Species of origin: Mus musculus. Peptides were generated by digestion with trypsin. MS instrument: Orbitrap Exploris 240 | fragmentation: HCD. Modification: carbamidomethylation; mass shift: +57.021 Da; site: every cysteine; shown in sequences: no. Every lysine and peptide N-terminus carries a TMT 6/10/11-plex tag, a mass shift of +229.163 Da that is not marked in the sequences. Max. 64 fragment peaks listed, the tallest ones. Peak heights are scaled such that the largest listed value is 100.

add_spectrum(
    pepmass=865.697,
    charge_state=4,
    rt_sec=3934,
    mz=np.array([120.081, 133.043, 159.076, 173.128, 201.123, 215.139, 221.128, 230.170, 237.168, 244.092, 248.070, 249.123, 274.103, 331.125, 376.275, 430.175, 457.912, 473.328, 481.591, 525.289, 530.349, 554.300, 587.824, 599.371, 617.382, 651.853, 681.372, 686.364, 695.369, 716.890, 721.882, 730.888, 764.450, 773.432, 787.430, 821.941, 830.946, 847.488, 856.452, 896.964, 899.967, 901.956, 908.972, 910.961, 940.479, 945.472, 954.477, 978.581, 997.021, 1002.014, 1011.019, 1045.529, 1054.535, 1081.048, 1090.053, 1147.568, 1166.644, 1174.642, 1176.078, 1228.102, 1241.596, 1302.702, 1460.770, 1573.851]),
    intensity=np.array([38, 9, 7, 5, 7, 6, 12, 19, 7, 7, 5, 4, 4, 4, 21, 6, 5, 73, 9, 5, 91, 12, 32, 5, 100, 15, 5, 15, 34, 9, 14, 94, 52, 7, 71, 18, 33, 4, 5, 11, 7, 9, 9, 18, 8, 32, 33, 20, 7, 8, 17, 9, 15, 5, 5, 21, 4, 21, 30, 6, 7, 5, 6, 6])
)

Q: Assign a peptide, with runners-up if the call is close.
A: YRLPSNVDQSALSCSLSADGMLTFSGPK [0.99]

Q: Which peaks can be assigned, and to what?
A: {"120.081": "imm. F", "133.043": "imm. C(cam)", "159.076": "int(SA)", "173.128": "int(LS-CO)", "201.123": "int(LS)", "215.139": "int(LT)", "221.128": "int(TF-CO)", "230.170": "intact tag", "237.168": "y2^2", "244.092": "int(DQ)", "248.070": "int(SC)", "249.123": "int(TF)", "274.103": "int(SAD)", "331.125": "int(DQS)", "376.275": "y1", "473.328": "y2", "530.349": "y3", "587.824": "b8^2", "599.371": "y4-H2O", "617.382": "y4", "651.853": "b9^2", "686.364": "b10-H2O^2", "695.369": "b10^2", "721.882": "b11-H2O^2", "730.888": "b11^2", "764.450": "y5", "787.430": "b12^2", "821.941": "b13-H2O^2", "830.946": "b13^2", "847.488": "y6-H2O", "901.956": "b14-H2O^2", "910.961": "b14^2", "945.472": "b15-H2O^2", "954.477": "b15^2", "978.581": "y7", "1002.014": "b16-H2O^2", "1011.019": "b16^2", "1045.529": "b17-H2O^2", "1054.535": "b17^2", "1081.048": "b18-H2O^2", "1090.053": "b18^2", "1147.568": "b19^2", "1166.644": "y9", "1174.642": "b8", "1176.078": "b20^2", "1241.596": "b21^2", "1302.702": "b9", "1460.770": "b11", "1573.851": "b12"}

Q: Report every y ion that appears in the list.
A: y1, y2, y3, y4, y5, y7 and y9.

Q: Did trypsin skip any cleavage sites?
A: 1 missed: after R2.